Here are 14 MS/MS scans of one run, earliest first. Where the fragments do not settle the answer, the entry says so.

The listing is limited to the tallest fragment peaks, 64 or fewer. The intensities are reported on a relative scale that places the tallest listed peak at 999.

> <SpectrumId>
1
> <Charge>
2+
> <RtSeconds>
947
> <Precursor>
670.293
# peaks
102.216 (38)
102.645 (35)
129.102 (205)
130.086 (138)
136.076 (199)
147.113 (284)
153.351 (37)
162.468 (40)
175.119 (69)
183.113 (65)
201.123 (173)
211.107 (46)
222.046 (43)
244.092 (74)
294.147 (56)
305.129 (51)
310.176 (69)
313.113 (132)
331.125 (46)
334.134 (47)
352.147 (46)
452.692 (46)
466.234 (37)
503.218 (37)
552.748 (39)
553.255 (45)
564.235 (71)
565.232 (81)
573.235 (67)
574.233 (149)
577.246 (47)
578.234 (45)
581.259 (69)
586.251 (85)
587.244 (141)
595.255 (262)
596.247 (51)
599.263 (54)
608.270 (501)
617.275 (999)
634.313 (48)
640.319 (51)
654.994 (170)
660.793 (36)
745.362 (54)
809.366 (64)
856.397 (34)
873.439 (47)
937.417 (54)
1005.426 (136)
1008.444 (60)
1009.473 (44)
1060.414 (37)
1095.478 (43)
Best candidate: GDASAQDIDTAM[+15.9949]K isolated at M+1
Confidence: 90%
Also possible: n/a
Annotated peaks: 147.11 [y(1)], 129.10 [y(1)-H2O], 130.09 [y(1)-NH3], 313.11 [b(4)-H2O], 244.09 [b(3)], 564.24 [y(5)-NH3], 581.26 [y(5)], 809.37 [y(7)], 294.15 [y(2)], 937.42 [y(8)], 331.13 [b(4)], 1095.48 [y(10)], 466.23 [y(4)], 660.79 [prec-H2O 2+]

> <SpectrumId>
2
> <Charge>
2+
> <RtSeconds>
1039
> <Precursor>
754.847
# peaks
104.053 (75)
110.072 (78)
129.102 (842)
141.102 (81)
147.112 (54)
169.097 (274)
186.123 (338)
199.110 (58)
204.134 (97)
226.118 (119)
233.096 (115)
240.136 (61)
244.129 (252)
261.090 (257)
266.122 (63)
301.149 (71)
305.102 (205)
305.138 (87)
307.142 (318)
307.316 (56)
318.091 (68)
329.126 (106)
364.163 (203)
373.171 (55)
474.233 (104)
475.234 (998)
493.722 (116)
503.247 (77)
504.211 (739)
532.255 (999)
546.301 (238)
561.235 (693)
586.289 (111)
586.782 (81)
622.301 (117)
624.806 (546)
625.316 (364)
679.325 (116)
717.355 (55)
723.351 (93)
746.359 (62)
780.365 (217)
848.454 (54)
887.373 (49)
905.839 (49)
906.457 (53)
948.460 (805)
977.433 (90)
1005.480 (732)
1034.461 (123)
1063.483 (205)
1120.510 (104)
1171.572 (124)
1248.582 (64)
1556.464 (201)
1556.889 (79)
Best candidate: MEK[+57.0215]DPQTFPAC[+57.0215]K
Confidence: 55%
Also possible: MEKD[+57.0215]PQTFPAC[+57.0215]K [10%]
Annotated peaks (top candidate): 532.26 [y(9) 2+], 475.23 [y(4)], 129.10 [y(1)-H2O], 948.46 [y(8)], 561.24 [b(4)], 624.81 [y(10) 2+], 307.14 [y(2)], 169.10 [PA internal], 261.09 [b(2)], 1063.48 [y(9)], 1034.46 [b(8)], 226.12 [PQ internal], 622.30 [y(5)], 233.10 [a(2)], 329.13 [PAC[+57.0215] internal], 474.23 [PQTF internal], 723.35 [y(6)], 141.10 [PA-CO internal], 104.05 [imm M], 301.15 [K[+57.0215]D internal], 147.11 [y(1)]

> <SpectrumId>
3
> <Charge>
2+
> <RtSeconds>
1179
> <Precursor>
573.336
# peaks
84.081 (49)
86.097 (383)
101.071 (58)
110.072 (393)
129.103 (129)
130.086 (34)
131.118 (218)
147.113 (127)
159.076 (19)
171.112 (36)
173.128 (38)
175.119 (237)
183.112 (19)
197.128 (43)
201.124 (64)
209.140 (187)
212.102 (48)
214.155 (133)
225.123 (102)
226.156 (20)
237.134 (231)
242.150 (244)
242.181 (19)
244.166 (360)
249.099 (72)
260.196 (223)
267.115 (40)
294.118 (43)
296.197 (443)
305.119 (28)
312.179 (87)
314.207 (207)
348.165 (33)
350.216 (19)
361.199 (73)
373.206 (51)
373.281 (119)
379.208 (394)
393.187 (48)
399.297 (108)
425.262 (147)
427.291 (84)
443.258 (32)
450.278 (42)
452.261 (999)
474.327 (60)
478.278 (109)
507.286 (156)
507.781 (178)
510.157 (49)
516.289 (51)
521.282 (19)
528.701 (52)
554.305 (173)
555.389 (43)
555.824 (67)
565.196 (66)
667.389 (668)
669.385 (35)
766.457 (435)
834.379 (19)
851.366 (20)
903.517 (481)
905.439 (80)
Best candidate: LQHVLELHR isolated at M+1
Confidence: 99%
Also possible: n/a
Annotated peaks: 452.26 [y(7) 2+], 667.39 [y(5)], 903.52 [y(7)], 766.46 [y(6)], 379.21 [b(3)], 110.07 [imm H], 86.10 [imm L/I], 242.15 [b(2)], 175.12 [y(1)], 237.13 [HV internal], 209.14 [HV-CO internal], 507.78 [y(8)-NH3 2+], 554.31 [y(4)], 507.29 [y(8)-H2O 2+], 425.26 [y(3)], 214.16 [a(2)], 478.28 [b(4)], 225.12 [b(2)-NH3], 312.18 [y(2)], 361.20 [b(3)-H2O], 101.07 [imm Q], 516.29 [y(8) 2+], 443.26 [y(7)-H2O 2+], 350.22 [HVL internal]

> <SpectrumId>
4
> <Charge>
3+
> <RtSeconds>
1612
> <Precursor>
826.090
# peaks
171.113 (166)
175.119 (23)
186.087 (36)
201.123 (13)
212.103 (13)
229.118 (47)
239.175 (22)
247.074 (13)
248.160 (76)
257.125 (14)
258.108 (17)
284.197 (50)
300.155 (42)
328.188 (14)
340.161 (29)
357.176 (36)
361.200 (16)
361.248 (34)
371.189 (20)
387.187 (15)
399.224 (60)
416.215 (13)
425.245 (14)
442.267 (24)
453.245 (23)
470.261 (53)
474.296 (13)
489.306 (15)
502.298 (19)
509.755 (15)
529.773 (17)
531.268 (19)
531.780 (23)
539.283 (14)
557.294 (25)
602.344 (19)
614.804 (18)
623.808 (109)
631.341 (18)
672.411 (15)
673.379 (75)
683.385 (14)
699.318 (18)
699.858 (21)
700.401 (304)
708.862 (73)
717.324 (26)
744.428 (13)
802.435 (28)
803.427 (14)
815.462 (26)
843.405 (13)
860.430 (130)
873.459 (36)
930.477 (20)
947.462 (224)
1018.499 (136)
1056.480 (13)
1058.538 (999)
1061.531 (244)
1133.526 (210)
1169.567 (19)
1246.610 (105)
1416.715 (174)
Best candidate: VLENRSLADEERMDALENQLK isolated at M+3
Confidence: 75%
Also possible: n/a
Annotated peaks: 1061.53 [y(9)], 815.46 [y(7)], 531.27 [y(9) 2+], 502.30 [y(4)], 631.34 [y(5)], 744.43 [y(6)]

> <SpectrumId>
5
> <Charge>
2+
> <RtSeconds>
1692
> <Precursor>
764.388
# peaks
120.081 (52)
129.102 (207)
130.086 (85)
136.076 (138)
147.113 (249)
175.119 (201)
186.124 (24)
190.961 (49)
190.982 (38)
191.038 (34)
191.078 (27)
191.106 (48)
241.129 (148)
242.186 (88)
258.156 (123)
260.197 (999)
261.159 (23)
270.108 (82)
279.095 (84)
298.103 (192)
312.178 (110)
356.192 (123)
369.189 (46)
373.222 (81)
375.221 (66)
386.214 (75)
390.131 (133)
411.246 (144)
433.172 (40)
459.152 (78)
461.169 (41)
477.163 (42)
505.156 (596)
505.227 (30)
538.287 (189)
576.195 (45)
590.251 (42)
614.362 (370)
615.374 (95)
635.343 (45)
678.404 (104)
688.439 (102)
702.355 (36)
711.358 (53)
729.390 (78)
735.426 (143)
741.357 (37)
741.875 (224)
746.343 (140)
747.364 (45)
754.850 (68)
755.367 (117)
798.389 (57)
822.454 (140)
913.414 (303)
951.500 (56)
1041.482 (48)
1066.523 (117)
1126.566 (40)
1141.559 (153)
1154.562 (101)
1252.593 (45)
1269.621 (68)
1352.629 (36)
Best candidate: TRQPWEDQLPTR isolated at M+1
Confidence: 99%
Also possible: n/a
Annotated peaks: 614.36 [y(5)], 913.41 [b(7)], 175.12 [y(1)], 1141.56 [y(9)], 241.13 [b(2)-NH3], 356.19 [y(3)-NH3], 258.16 [b(2)], 755.37 [prec-NH3 2+], 1154.56 [b(9)], 373.22 [y(3)], 729.39 [y(6)], 386.21 [b(3)], 1269.62 [y(10)], 798.39 [b(6)], 1041.48 [b(8)], 369.19 [b(3)-NH3], 1252.59 [y(10)-NH3], 1126.57 [a(9)]

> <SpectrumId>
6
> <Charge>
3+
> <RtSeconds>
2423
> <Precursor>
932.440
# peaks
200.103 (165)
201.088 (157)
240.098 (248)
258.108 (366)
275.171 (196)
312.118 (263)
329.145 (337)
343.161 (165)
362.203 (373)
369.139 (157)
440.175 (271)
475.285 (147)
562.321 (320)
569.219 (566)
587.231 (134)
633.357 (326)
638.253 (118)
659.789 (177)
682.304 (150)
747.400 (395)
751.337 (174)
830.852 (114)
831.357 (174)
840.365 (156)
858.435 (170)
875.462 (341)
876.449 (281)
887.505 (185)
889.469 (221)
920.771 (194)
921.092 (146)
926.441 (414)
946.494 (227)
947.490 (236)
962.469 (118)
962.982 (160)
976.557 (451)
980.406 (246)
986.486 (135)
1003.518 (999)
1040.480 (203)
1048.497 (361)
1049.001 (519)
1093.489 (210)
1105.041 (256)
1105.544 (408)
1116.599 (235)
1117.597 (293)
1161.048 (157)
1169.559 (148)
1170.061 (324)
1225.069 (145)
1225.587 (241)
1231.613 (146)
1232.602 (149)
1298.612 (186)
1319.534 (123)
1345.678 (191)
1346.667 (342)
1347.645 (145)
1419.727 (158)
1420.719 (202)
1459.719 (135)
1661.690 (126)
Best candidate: QAEQELGDAHEQ[+0.9840]LNDLGAQNASLSGAK
Confidence: 35%
Also possible: QAEQELGDAHEQLN[+0.9840]DLGAQNASLSGAK [30%]; QAEQ[+0.9840]ELGDAHEQLNDLGAQNASLSGAK [20%]; Q[+0.9840]AEQELGDAHEQLNDLGAQNASLSGAK [10%]
Annotated peaks (top candidate): 1003.52 [y(11)], 569.22 [b(5)-NH3], 1049.00 [y(21) 2+], 926.44 [prec-H2O 3+], 1105.54 [y(22) 2+], 747.40 [y(8)], 362.20 [y(4)], 258.11 [EQ internal], 875.46 [y(9)], 329.15 [b(3)], 633.36 [y(7)], 1170.06 [y(23) 2+], 562.32 [y(6)], 1117.60 [y(12) isotope], 440.18 [b(4)-NH3], 312.12 [b(3)-NH3], 240.10 [EQ-H2O internal], 1225.59 [y(24)-NH3 2+], 947.49 [y(10) isotope], 1116.60 [y(12)], 946.49 [y(10)], 1040.48 [y(21)-NH3 2+], 275.17 [y(3)], 1345.68 [y(14)], 1298.61 [y(25) 2+], 831.36 [b(15)-H2O 2+], 858.44 [y(9)-NH3], 343.16 [LND internal], 200.10 [b(2)], 962.98 [y(19) 2+], 201.09 [AE internal], 1161.05 [y(23)-H2O 2+], 840.37 [b(15) 2+], 682.30 [b(6)-NH3], 475.29 [y(5)], 1231.61 [y(13)], 1225.07 [y(24)-H2O 2+], 986.49 [y(11)-NH3], 1661.69 [b(15)-H2O], 1319.53 [b(12)-H2O]

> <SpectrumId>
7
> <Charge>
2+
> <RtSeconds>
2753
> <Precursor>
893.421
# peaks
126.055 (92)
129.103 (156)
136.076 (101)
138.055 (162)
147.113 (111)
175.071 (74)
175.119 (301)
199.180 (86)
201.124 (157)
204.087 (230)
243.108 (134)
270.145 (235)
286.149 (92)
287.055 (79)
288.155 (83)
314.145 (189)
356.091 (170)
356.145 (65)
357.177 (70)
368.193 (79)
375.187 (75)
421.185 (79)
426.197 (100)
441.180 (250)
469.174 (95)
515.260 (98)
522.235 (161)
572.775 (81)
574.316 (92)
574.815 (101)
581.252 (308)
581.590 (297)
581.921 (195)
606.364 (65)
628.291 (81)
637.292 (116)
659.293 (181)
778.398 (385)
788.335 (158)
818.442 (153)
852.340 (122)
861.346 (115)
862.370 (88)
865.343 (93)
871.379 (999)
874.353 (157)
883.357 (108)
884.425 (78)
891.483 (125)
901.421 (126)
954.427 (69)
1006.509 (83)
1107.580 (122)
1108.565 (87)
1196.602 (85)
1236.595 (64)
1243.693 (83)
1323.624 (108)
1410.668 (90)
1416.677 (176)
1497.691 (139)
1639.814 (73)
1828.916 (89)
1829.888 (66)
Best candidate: SSISSSETDLPEEYLK isolated at M+1
Confidence: 90%
Also possible: n/a
Annotated peaks: 778.40 [y(6)], 270.15 [b(3)-H2O], 129.10 [y(1)-H2O], 1497.69 [y(13)], 891.48 [y(7)], 147.11 [y(1)], 1323.62 [y(11)], 136.08 [imm Y], 1410.67 [y(12)], 1006.51 [y(8)], 288.16 [b(3)], 375.19 [b(4)], 175.07 [b(2)], 357.18 [b(4)-H2O], 356.15 [PEE internal], 1236.60 [y(10)]

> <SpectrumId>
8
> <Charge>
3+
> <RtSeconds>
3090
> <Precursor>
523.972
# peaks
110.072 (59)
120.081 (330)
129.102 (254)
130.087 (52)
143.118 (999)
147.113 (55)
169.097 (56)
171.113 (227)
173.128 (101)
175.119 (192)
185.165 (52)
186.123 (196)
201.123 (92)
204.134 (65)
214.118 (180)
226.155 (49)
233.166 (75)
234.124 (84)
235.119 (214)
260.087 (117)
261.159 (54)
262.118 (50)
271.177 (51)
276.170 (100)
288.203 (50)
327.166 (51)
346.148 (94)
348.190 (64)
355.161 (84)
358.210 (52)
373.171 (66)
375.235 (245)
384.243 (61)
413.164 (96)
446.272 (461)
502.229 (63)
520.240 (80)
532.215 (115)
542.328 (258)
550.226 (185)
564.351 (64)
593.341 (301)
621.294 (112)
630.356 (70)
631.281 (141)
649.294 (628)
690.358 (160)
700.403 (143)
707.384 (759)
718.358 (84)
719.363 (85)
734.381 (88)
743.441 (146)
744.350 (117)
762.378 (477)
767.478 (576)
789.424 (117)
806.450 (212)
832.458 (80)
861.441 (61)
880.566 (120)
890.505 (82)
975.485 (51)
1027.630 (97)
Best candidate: GLGN[+0.9840]SLFIPKPQIGK
Confidence: 90%
Also possible: n/a
Annotated peaks: 143.12 [a(2)], 767.48 [y(7)], 120.08 [imm F], 542.33 [y(5)], 129.10 [y(1)-H2O], 171.11 [b(2)], 186.12 [y(2)-H2O], 700.40 [y(13) 2+], 880.57 [y(8)], 260.09 [GN[+0.9840]S internal], 1027.63 [y(9)], 413.16 [b(5)-NH3], 373.17 [LGN[+0.9840]S internal], 204.13 [y(2)], 564.35 [PKPQI internal], 348.19 [SLF internal], 384.24 [y(7) 2+], 147.11 [y(1)], 130.09 [y(1)-NH3]

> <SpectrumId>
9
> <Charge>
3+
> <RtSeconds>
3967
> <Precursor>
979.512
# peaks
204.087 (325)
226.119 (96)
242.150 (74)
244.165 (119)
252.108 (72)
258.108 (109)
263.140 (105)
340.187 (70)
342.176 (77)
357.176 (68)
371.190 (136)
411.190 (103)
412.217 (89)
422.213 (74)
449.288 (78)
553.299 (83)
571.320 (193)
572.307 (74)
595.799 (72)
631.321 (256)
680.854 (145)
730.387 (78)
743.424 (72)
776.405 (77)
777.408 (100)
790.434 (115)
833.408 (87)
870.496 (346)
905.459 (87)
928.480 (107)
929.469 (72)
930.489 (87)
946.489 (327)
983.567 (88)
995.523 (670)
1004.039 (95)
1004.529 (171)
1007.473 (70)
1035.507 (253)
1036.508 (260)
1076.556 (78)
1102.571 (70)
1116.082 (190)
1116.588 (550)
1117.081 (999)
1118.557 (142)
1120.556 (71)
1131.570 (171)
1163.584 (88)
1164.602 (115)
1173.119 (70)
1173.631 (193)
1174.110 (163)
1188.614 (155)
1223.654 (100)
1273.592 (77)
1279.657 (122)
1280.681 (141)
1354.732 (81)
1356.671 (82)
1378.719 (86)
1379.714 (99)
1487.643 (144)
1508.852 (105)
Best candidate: EFVKEEAIPPSEPQEELLPLEISSPK isolated at M+1
Confidence: 90%
Also possible: n/a
Annotated peaks: 995.52 [y(18) 2+], 870.50 [y(8)], 946.49 [b(8)], 1280.68 [y(23) 2+], 244.17 [y(2)], 790.43 [y(14) 2+], 928.48 [b(8)-H2O], 411.19 [PPSE internal], 983.57 [y(9)], 833.41 [b(7)], 1356.67 [b(12)], 1354.73 [y(12)], 929.47 [b(8)-NH3], 340.19 [PLE internal]

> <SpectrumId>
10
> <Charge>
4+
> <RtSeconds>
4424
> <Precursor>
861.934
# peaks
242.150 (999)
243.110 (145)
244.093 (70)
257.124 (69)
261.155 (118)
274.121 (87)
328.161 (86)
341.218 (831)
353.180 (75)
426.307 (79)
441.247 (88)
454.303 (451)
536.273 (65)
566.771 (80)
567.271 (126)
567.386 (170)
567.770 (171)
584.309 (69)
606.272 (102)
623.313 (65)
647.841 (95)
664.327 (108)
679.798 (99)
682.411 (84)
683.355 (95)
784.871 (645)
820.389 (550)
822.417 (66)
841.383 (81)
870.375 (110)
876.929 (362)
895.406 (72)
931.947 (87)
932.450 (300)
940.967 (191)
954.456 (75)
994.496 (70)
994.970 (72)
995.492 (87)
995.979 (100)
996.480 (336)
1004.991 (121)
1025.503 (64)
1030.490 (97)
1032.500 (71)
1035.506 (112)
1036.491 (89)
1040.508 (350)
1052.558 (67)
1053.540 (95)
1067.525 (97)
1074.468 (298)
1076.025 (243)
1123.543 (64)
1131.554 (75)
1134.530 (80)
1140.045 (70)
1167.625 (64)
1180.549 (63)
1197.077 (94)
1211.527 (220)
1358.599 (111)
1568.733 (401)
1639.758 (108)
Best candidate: IQVILDQNQNQAAQQLAPLFHGFSC[+57.0215]SFQNK
Confidence: 99%
Also possible: n/a
Annotated peaks: 242.15 [b(2)], 341.22 [b(3)], 784.87 [y(13) 2+], 820.39 [y(14) 2+], 454.30 [b(4)], 1568.73 [y(13)], 876.93 [y(15) 2+], 1040.51 [y(18) 2+], 996.48 [y(17)-NH3 2+], 932.45 [y(16)-NH3 2+], 1074.47 [y(9)], 1076.03 [y(19) 2+], 1211.53 [y(10)], 940.97 [y(16) 2+], 567.39 [b(5)], 243.11 [QN internal], 1004.99 [y(17) 2+], 261.16 [y(2)], 1035.51 [y(27) 3+], 1358.60 [y(11)], 870.38 [y(7)], 1639.76 [y(14)], 606.27 [y(10) 2+], 995.98 [y(17)-H2O 2+], 679.80 [y(11) 2+], 1067.53 [y(19)-NH3 2+], 1197.08 [y(21) 2+], 441.25 [AQQL internal], 931.95 [y(16)-H2O 2+], 328.16 [AQQ internal], 682.41 [b(6)], 426.31 [a(4)], 1131.55 [y(20)-NH3 2+], 244.09 [DQ internal], 1140.05 [y(20) 2+], 257.12 [QQ internal], 623.31 [y(5)]

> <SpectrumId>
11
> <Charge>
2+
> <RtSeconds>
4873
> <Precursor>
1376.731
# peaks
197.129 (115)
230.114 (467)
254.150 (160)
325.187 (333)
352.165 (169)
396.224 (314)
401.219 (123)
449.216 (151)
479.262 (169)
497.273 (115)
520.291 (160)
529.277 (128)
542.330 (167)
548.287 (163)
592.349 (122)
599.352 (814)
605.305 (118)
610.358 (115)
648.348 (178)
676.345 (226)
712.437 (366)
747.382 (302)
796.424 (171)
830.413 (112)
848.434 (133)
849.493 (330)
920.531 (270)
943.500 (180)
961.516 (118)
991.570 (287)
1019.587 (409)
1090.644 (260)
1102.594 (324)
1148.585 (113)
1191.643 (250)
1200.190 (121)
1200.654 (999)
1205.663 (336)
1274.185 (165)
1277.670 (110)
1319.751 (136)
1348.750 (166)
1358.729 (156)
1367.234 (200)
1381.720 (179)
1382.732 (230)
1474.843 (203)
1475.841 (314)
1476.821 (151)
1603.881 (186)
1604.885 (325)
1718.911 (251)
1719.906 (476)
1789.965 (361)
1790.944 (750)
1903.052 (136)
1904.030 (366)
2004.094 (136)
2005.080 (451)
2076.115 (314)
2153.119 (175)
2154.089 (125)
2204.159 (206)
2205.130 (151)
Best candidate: FGFPVGAATLADEVGIDVAAHIGPNLAK isolated at M+2
Confidence: 99%
Also possible: n/a
Annotated peaks: 599.35 [y(6)], 1719.91 [y(17) isotope], 2005.08 [y(20) isotope], 712.44 [y(7)], 1789.97 [y(18)], 1205.66 [y(12)], 325.19 [PNL internal], 849.49 [y(8)], 1604.89 [y(16) isotope], 396.22 [PNLA internal], 1475.84 [y(15) isotope], 747.38 [b(8)], 991.57 [y(10)], 920.53 [y(9)], 1090.64 [y(11)], 1718.91 [y(17)], 1191.64 [y(25)-NH3 2+], 676.35 [b(7)], 1474.84 [y(15)], 1367.23 [prec-NH3 2+], 1603.88 [y(16)], 943.50 [b(10)-H2O], 648.35 [a(7)], 352.17 [b(3)], 542.33 [y(5)], 548.29 [b(5)], 520.29 [a(5)], 254.15 [PVG internal], 1358.73 [y(14)-NH3], 449.22 [b(4)], 1903.05 [y(19)], 2004.09 [y(20)], 848.43 [b(9)], 401.22 [GFPV internal], 605.31 [b(6)], 961.52 [b(10)], 197.13 [PV internal], 497.27 [PVGAAT internal], 830.41 [b(9)-H2O]

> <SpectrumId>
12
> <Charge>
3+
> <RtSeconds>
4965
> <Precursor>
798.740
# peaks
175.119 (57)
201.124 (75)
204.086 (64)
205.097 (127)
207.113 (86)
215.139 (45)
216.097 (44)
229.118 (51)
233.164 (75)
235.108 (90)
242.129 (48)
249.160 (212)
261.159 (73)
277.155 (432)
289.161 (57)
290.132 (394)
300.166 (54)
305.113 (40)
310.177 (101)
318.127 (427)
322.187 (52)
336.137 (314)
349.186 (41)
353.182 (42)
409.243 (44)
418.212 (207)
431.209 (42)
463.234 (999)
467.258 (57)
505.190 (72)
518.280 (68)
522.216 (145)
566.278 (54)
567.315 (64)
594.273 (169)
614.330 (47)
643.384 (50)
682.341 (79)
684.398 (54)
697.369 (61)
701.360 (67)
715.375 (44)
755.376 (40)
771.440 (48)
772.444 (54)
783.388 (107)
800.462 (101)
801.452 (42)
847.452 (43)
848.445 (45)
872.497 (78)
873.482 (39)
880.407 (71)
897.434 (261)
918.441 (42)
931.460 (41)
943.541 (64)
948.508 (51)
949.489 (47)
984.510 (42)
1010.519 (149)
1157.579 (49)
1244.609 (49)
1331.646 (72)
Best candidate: FSPGLAGAFTLSSFLNTDSAVYK isolated at M+1
Confidence: 99%
Also possible: n/a
Annotated peaks: 897.43 [y(8)], 1010.52 [y(9)], 783.39 [y(7)], 310.18 [y(2)], 235.11 [b(2)], 207.11 [a(2)], 682.34 [y(6)], 1331.65 [y(12)], 880.41 [y(8)-NH3], 701.36 [b(8)], 567.32 [y(5)], 1244.61 [y(11)], 1157.58 [y(10)], 949.49 [b(10)], 848.45 [b(9)], 409.24 [y(3)], 931.46 [b(10)-H2O]

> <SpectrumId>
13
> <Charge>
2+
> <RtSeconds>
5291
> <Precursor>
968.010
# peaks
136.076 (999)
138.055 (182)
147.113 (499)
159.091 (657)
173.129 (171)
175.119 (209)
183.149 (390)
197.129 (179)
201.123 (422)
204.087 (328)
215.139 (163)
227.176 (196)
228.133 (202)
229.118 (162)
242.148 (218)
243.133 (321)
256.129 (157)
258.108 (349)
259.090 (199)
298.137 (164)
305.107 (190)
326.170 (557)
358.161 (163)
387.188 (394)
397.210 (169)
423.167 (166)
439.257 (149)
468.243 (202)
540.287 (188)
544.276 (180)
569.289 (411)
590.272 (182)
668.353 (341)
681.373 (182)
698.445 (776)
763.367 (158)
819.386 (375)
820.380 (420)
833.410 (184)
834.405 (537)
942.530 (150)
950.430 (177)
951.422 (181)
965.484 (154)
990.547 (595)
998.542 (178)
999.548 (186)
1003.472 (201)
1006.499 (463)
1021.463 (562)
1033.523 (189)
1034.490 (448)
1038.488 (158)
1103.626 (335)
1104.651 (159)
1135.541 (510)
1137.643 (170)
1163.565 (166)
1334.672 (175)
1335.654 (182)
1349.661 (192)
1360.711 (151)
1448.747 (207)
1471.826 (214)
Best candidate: SLADVISLLAMGTAGGEEAK isolated at M+2
Confidence: 90%
Also possible: n/a
Annotated peaks: 1021.46 [y(11)], 147.11 [y(1)], 201.12 [b(2)], 387.19 [b(4)], 819.39 [y(9)], 668.35 [b(7)-H2O], 468.24 [b(5)-H2O], 590.27 [y(6)], 950.43 [y(10)], 1334.67 [y(14)], 173.13 [a(2)]

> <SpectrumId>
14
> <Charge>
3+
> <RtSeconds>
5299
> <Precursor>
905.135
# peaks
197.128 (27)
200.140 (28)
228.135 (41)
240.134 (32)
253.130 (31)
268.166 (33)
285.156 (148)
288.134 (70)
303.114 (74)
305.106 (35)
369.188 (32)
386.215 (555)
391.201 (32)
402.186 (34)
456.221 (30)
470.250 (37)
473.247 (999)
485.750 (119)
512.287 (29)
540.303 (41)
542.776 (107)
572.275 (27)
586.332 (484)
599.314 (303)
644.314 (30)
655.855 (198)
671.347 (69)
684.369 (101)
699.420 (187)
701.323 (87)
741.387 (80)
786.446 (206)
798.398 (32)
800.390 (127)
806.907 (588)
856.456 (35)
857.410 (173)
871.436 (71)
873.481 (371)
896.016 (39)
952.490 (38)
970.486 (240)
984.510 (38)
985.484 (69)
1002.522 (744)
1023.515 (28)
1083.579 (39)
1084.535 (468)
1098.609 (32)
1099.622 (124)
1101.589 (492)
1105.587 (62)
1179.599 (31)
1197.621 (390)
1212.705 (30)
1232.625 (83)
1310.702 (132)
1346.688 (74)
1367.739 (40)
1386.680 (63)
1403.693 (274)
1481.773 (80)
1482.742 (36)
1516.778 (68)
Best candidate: VPLTEMEGINILGNMVESSILSPNR
Confidence: 80%
Also possible: PVLTEMEGINILGNMVESSILSPNR [15%]
Annotated peaks (top candidate): 473.25 [y(4)], 1002.52 [y(9)], 386.22 [y(3)], 1101.59 [y(10)], 586.33 [y(5)], 1084.54 [b(10)], 1197.62 [b(11)], 873.48 [y(8)], 1403.69 [y(13)], 970.49 [b(9)], 786.45 [y(7)], 699.42 [y(6)], 857.41 [b(8)], 285.16 [y(5)-NH3 2+], 1310.70 [b(12)], 800.39 [b(7)], 701.32 [PLTEME internal], 1232.63 [y(11)], 1481.77 [b(14)], 303.11 [GNM internal], 1346.69 [y(12)], 671.35 [b(6)], 985.48 [y(9)-NH3], 1516.78 [y(14)], 1386.68 [y(13)-NH3], 540.30 [b(5)], 228.14 [IN internal], 1367.74 [b(13)], 1083.58 [y(10)-H2O], 952.49 [b(9)-H2O], 984.51 [y(9)-H2O], 856.46 [y(8)-NH3], 369.19 [y(3)-NH3], 1179.60 [b(11)-H2O], 456.22 [y(4)-NH3], 200.14 [IN-CO internal], 572.28 [PLTEM internal], 197.13 [b(2)]

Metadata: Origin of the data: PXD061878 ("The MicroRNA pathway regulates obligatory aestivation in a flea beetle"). Species: Psylliodes chrysocephalus. Recorded for this sample: material: whole body, adult females (pool of 4). Proteins were proteolysed with trypsin. Spectra were acquired by HCD fragmentation; the instrument was Q Exactive.